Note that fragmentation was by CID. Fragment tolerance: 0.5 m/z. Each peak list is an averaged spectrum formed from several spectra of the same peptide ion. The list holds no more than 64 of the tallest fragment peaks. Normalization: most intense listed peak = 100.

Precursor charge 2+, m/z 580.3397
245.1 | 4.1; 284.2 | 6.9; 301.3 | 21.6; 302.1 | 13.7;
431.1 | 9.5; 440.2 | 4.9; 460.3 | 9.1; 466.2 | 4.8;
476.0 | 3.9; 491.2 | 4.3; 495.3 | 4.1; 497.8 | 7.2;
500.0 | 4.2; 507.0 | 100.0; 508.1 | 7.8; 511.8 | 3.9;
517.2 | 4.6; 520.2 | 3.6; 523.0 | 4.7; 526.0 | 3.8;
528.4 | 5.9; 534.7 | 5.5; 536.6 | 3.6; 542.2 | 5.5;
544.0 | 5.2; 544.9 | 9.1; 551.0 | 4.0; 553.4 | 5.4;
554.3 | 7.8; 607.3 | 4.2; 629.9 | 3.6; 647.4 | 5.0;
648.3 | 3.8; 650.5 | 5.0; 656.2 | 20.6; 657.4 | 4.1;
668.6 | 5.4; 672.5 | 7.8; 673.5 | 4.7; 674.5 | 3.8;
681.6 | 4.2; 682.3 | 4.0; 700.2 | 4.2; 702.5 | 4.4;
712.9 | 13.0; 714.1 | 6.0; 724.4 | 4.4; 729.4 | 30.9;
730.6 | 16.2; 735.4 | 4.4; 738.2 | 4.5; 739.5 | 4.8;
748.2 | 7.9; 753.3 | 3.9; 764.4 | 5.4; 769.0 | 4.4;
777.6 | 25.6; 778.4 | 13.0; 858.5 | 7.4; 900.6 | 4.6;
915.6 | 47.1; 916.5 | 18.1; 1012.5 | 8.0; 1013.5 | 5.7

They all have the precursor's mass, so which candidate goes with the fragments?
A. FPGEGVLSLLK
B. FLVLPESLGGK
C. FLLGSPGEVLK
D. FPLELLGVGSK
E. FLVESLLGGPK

A, i.e. FPGEGVLSLLK.

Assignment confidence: 99%
Ions assigned: {"460.3": "y4", "672.5": "y6", "729.4": "y7", "858.5": "y8", "915.6": "y9", "1012.5": "y10", "507.0": "y10 2+", "245.1": "b2", "302.1": "b3", "431.1": "b4", "682.3": "b7-H2O", "730.6": "y7 M+1", "916.5": "y9 M+1"}